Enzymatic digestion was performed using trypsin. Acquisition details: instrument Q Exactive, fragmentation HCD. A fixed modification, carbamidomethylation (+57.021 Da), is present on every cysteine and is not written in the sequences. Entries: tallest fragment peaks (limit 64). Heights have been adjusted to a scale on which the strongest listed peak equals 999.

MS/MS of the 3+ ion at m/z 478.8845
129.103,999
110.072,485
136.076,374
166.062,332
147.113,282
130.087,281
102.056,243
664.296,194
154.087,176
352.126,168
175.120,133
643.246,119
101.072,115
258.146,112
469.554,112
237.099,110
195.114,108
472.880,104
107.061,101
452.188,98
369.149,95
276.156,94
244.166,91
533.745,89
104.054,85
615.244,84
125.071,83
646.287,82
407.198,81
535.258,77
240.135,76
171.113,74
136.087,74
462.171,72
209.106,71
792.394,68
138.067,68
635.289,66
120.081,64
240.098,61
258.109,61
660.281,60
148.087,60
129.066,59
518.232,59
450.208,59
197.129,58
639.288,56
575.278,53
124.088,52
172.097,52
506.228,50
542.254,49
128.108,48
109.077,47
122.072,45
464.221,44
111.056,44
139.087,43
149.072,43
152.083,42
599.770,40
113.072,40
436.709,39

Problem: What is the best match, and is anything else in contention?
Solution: (fo)-HADQYKEQMEK
Certainty: probable, 90%

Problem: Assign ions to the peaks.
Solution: 147.11 is y(1) +K, 276.16 is y(2) +E, 407.20 is y(3) +M, 535.26 is y(4) +Q, 664.30 is y(5) +E, 792.39 is y(6) +K, 599.77 is y(9) 2+ +DQY, 635.29 is y(10) 2+ +A, 166.06 is b(1) +(fo)-H, 237.10 is b(2) +A, 352.13 is b(3) +D, 643.25 is b(5) +QY, 129.10 is y(1)-H2O, 130.09 is y(1)-NH3, 258.15 is y(2)-H2O, 518.23 is y(4)-NH3, 646.29 is y(5)-H2O, 533.75 is y(8)-NH3 2+, 462.17 is b(4)-H2O, 138.07 is a(1), 209.11 is a(2), 472.88 is prec-H2O 3+, 240.10 is int EQ-H2O, 258.11 is int EQ, 101.07 is imm Q, 102.06 is imm E, 104.05 is imm M, 110.07 is imm H, 136.08 is imm Y

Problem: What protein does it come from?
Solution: Myosin-10 (MYH10, P35580, Homo sapiens), residues 1864 to 1874 (not unique: other genes encoding it, 1).

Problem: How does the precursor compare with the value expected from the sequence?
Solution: Taking 478.8821 as the calculated m/z, the error equals +5.0 ppm.